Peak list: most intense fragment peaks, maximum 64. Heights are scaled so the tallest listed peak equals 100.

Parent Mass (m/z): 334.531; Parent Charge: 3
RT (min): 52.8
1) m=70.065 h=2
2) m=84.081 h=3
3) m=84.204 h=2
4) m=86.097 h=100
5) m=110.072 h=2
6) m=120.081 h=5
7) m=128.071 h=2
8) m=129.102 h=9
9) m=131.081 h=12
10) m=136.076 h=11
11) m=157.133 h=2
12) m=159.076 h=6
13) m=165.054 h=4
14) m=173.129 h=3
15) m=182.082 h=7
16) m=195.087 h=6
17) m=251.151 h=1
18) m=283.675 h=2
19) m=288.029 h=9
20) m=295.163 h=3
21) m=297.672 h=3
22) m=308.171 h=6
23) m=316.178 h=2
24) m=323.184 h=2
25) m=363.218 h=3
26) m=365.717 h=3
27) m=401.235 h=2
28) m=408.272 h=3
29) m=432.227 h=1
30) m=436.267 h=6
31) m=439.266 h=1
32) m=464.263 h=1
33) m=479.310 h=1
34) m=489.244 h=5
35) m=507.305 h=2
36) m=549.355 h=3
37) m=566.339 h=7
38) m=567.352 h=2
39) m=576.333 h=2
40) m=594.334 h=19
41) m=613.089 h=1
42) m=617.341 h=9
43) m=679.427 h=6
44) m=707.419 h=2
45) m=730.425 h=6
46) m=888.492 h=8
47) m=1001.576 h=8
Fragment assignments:
imm K-NH3 84.08
imm L/I 86.10
imm H 110.07
int SA-CO 131.08
imm Y 136.08
int SA 159.08
a2 173.13
y1 182.08
int GH 195.09
int HL 251.15
y2 295.16
int GHL 308.17
int KGH 323.18
y6(2+) 365.72
y7(2+) 401.24
y3 432.23
int LKGH 436.27
y4 489.24
y5 617.34
a7 679.43
b7 707.42
y6 730.43
y8 888.49
p 1001.58
Likeliest peptide: LSALKGHLY [0.99]
Chemical formula: C47H76N12O12 | Monoisotopic mass: 1000.5706 Da | Matched intensity: 72% | Protein: Kelch-like protein 9 (KLHL9, Q9P2J3) | Measured neutral mass: 1000.571 Da | Order not shown by the fragments: none

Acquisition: Sample species: Homo sapiens. Sample details: extract: MHC class I immunoprecipitated peptides. Enzyme: none (no digestion step). The mass spectrometer was orbitrap.